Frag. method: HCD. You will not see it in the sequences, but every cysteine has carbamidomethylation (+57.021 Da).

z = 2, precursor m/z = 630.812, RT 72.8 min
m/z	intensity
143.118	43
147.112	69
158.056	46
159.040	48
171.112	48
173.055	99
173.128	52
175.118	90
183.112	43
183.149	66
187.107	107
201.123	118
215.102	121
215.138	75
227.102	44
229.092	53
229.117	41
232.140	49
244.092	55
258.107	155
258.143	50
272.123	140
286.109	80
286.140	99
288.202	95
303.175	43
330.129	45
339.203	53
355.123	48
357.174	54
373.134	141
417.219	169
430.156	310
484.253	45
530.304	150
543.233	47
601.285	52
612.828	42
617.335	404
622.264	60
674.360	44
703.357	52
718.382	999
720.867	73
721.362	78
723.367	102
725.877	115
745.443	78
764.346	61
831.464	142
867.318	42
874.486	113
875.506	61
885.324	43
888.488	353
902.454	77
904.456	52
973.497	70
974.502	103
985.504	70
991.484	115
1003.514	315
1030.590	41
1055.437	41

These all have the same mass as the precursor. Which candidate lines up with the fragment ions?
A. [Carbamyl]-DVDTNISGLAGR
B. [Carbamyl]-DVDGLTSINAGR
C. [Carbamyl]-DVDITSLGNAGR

Answer: B

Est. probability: 99%
What each peak is:
m/z 718.38: y7+
m/z 617.34: y6+
m/z 888.49: y9+
m/z 1003.51: y10+
m/z 430.16: b4+
m/z 417.22: y4+
m/z 258.11: b2+
m/z 530.30: y5+
m/z 831.46: y8+
m/z 373.13: b3+
m/z 272.12: int. VDG
m/z 215.10: int. VD
m/z 201.12: int. SI
m/z 187.11: int. VD-CO
m/z 173.06: int. DG
m/z 286.14: int. DGL
m/z 175.12: y1+
m/z 215.14: int. LT
m/z 985.50: y10-H2O+
m/z 173.13: int. SI-CO
m/z 232.14: y2+
m/z 355.12: b3-H2O+
m/z 159.04: b1+
m/z 171.11: int. GL
m/z 183.11: int. SI-H2O
m/z 143.12: int. GL-CO
m/z 303.18: y3+